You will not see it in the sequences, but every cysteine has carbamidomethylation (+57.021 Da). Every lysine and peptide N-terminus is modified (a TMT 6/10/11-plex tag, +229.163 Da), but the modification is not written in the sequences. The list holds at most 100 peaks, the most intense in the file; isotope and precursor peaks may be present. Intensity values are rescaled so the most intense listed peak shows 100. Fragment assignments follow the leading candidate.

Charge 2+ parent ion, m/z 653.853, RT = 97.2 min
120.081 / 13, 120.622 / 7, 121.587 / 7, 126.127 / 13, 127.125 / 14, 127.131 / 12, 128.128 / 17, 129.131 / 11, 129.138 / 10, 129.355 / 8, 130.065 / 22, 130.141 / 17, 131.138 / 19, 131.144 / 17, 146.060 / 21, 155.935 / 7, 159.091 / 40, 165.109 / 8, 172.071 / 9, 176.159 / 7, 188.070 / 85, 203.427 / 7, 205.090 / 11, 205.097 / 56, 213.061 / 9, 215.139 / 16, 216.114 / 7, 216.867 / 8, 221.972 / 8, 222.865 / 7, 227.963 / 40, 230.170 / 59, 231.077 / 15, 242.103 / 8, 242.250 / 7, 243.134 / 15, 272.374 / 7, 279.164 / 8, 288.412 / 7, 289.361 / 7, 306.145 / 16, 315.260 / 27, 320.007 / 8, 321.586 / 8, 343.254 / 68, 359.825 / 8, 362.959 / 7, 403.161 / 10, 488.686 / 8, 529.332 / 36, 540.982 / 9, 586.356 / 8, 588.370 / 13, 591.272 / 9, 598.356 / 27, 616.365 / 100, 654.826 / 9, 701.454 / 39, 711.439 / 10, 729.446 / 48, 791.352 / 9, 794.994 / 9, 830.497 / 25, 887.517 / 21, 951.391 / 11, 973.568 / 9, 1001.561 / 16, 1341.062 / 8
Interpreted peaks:
m/z 126.13: reporter
m/z 127.13: reporter
m/z 127.13: reporter
m/z 128.13: reporter
m/z 129.13: reporter
m/z 129.14: reporter
m/z 130.14: reporter
m/z 131.14: reporter
m/z 131.14: reporter
m/z 159.09: imm W
m/z 172.07: int. GN
m/z 205.10: y1
m/z 215.14: int. LT
m/z 230.17: whole tag
m/z 306.15: y2
m/z 315.26: a1
m/z 343.25: b1
m/z 403.16: y3-NH3
m/z 529.33: b2
m/z 588.37: a3
m/z 598.36: b3-H2O
m/z 616.37: b3
m/z 701.45: a4
m/z 711.44: b4-H2O
m/z 729.45: b4
m/z 830.50: b5
m/z 887.52: b6
m/z 973.57: a7
m/z 1001.56: b7
Proposed peptide: IWSLTGNTW (prob. 0.99)
Modified residues: only the fixed ones
Explained intensity: 62%
Cleavages seen: 8 of 8
Observed mass: 1305.691 Da
Stretches of unproven order: none

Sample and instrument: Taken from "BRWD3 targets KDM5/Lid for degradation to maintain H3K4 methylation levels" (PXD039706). Organism: Drosophila melanogaster. Proteins were proteolysed with trypsin. Mass spectrometer Orbitrap Fusion, fragmentation HCD.